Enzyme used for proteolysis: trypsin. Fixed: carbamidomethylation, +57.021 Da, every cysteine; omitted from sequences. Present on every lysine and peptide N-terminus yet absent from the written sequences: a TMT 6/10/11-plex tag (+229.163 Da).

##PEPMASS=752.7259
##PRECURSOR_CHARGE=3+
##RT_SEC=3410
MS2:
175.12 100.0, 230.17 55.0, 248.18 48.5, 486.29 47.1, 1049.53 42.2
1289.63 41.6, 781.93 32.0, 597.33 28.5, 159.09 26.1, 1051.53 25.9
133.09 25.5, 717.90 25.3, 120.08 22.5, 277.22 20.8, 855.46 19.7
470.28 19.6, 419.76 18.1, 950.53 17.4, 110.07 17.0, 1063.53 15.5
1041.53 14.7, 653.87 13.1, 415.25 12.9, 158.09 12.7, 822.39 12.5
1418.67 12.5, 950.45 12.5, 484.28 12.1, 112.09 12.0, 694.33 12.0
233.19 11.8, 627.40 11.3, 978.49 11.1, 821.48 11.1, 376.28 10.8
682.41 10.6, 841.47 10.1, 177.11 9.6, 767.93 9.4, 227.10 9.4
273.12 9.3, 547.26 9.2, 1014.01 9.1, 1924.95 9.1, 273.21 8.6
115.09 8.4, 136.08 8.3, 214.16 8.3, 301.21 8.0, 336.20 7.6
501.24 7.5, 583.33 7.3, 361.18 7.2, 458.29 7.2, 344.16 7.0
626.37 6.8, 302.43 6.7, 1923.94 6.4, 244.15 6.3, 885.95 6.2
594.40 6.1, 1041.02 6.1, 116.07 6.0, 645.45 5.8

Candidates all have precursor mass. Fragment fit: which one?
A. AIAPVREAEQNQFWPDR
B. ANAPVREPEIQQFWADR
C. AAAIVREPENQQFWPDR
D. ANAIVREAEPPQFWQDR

Answer: B

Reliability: 99%
Peak labels:
112.09 → imm(R-NH3)
120.08 → imm(F)
158.09 → y(1)-NH3
159.09 → imm(W)
175.12 → y(1)
227.10 → int EP
230.17 → intact tag
273.12 → y(2)-NH3
273.21 → a(1)
301.21 → b(1)
344.16 → y(3)-NH3
361.18 → y(3)
415.25 → b(2)
419.76 → b(6)++
458.29 → a(3)
484.28 → b(7)++
486.29 → b(3)
547.26 → y(4)
597.33 → b(9)++
653.87 → b(10)++
682.41 → b(5)
694.33 → y(5)
717.90 → b(11)++
781.93 → b(12)++
821.48 → b(6)-NH3
822.39 → y(6)
855.46 → b(13)++
885.95 → y(14)++
950.45 → y(7)
950.53 → b(7)-NH3
978.49 → y(16)++
1041.53 → b(16)++
1063.53 → y(8)
1289.63 → y(10)
1418.67 → y(11)